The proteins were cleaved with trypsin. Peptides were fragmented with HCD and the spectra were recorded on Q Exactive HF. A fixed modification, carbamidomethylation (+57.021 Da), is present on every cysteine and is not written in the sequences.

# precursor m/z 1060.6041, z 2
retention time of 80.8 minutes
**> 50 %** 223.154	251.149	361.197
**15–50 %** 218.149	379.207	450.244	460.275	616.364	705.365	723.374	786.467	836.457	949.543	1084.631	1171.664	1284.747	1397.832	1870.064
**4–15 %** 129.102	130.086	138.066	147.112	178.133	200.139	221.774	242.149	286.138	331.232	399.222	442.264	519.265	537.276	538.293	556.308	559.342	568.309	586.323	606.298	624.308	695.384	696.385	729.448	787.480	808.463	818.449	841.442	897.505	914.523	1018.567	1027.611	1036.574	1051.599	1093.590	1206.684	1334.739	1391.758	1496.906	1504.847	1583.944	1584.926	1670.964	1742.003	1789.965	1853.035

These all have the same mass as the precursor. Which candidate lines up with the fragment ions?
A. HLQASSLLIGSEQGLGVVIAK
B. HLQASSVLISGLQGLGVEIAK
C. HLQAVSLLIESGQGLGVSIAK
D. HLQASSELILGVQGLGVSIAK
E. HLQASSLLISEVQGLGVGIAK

The answer is B.

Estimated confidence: near certain
Assigned peaks: y1-H2O 129.102 | y1-NH3 130.086 | y1 147.112 | y2-H2O 200.139 | y2 218.149 | a2 223.154 | internal LQ 242.149 | b2 251.149 | internal GVE 286.138 | y3 331.232 | b3-H2O 361.197 | b3 379.207 | internal LGVE 399.222 | y4-H2O 442.264 | b4 450.244 | y4 460.275 | b5-H2O 519.265 | b5 537.276 | b11-H2O++ 538.293 | y5 559.342 | b6-H2O 606.298 | y6 616.364 | b6 624.308 | a7 695.384 | b14++ 696.385 | b7-H2O 705.365 | b7 723.374 | y7 729.448 | y8 786.467 | a8 808.463 | b8-H2O 818.449 | b8 836.457 | y9-NH3 897.505 | y9 914.523 | b9 949.543 | b10-H2O 1018.567 | y10 1027.611 | b10 1036.574 | p-H2O++ 1051.599 | y11 1084.631 | b11 1093.590 | y12 1171.664 | b12 1206.684 | y13 1284.747 | b13 1334.739 | b14 1391.758 | y14 1397.832 | y15 1496.906 | b15 1504.847 | y16 1583.944 | y17 1670.964 | y18 1742.003 | b18 1789.965 | y19-NH3 1853.035 | y19 1870.064